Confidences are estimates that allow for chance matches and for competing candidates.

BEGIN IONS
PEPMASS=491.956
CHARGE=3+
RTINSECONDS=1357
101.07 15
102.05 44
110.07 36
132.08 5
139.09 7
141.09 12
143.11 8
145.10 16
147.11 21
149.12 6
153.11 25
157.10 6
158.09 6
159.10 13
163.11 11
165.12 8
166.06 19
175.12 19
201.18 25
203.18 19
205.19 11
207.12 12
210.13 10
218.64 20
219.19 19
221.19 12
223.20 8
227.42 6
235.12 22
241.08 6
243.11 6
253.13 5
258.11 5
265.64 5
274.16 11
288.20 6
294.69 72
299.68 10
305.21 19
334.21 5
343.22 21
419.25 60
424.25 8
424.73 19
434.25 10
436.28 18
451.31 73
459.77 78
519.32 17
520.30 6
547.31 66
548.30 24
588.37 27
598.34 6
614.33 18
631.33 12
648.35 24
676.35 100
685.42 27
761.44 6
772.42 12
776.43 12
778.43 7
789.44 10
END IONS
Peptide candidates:
  [iTRAQ8plex]-NQEIPHK[iTRAQ8plex] (99%)
Chemical formula: C51[13C]14H108N18[15N]2O18 | Monoisotopic mass: 1472.8561 Da | Intensity explained: 51% | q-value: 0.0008 | Order taken from the database: none
Identified fragments:
m/z 101.07: Q immonium
m/z 102.05: E immonium
m/z 110.07: H immonium
m/z 207.12: internal PH-CO
m/z 235.12: internal PH
m/z 258.11: internal QE
m/z 294.69: y_2++
m/z 343.22: y_3++
m/z 419.25: b_1+
m/z 451.31: y_1+
m/z 519.32: a_2+
m/z 547.31: b_2+
m/z 588.37: y_2+
m/z 648.35: a_3+
m/z 676.35: b_3+
m/z 685.42: y_3+
m/z 761.44: a_4+
m/z 789.44: b_4+

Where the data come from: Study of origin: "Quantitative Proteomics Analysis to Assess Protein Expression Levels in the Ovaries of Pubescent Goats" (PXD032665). The sample was prepared from Capra hircus. Sample details: strain: Anhui white goat; material: ovary; itraq mix: prepubertal and pubertal ovaries. Peptides were produced with trypsin as the protease. MS/MS acquired on Q Exactive HF.